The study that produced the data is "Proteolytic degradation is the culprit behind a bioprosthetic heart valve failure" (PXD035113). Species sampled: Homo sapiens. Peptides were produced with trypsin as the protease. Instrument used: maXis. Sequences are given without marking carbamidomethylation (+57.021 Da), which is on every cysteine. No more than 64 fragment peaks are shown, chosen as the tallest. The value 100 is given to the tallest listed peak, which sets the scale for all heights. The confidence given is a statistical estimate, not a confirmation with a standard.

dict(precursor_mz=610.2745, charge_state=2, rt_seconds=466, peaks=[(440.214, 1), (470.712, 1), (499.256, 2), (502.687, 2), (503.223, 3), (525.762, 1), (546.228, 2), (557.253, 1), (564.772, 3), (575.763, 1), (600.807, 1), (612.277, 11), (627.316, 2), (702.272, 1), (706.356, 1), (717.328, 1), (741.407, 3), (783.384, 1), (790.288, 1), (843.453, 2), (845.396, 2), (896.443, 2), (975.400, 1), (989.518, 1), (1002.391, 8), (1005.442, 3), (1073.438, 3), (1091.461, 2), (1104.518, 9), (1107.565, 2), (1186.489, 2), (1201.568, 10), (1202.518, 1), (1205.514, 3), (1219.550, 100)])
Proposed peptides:
  DVCKNYAEAK with a sodium ion in place of a proton (+21.982 Da); the site is not settled, probability 90%
Observed mass: 1218.534 Da
Annotated peaks: 440.21 y4, 503.22 b4, 717.33 y6, 845.40 y7, 1002.39 b8, 1005.44 y8, 1073.44 b9, 1104.52 y9